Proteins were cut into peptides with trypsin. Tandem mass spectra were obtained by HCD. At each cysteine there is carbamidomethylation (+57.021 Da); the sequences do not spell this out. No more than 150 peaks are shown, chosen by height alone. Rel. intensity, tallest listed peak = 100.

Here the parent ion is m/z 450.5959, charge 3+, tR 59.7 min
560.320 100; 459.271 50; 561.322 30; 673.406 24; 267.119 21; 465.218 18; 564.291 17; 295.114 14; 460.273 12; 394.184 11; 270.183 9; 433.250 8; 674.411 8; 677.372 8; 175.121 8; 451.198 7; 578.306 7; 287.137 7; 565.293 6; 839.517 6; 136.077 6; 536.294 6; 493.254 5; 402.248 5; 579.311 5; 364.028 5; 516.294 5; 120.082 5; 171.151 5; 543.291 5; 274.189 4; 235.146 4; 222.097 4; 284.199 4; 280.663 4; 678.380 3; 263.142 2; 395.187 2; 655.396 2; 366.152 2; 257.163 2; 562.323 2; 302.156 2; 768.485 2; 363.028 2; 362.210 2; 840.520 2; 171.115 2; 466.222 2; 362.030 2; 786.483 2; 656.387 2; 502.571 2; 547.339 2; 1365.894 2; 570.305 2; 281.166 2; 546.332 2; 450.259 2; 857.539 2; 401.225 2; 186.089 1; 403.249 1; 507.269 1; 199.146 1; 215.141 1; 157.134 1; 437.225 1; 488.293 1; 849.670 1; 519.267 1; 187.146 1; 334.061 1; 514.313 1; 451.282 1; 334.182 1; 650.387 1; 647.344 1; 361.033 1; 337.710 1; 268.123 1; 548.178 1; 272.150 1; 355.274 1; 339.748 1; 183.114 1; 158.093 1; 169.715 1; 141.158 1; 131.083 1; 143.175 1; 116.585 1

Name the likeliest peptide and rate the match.
MYVVAIITGQVR 99%

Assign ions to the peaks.
175.12 y1+
274.19 y2+
402.25 y3+
459.27 y4+
560.32 y5+
280.66 y5++
673.41 y6+
786.48 y7+
295.11 b2+
394.18 b3+
493.25 b4+
564.29 b5+
677.37 b6+
158.09 y1-NH3+
257.16 y2-NH3+
543.29 y5-NH3+
272.15 y5-NH3++
655.40 y6-H2O+
768.49 y7-H2O+
839.52 y8-H2O+
267.12 a2+
536.29 a5+
171.12 internal VA
171.15 internal VV-CO
186.09 internal GQ
187.15 internal IT-CO
199.15 internal VV
215.14 internal IT
235.15 internal YV-CO
263.14 internal YV
270.18 internal VVA
284.20 internal VAI
287.14 internal TGQ
362.21 internal YVV
433.25 internal YVVA
136.08 Y immonium
268.12 a2+ iso1
281.17 y5++ iso1
395.19 b3+ iso1
403.25 y3+ iso1
460.27 y4+ iso1
561.32 y5+ iso1
562.32 y5+ iso2
565.29 b5+ iso1
674.41 y6+ iso1
678.38 b6+ iso1
840.52 y8-H2O+ iso1

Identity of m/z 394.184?
What appears at m/z 394.184 is b3+, namely the first 3 residues (MYV), charge 1+.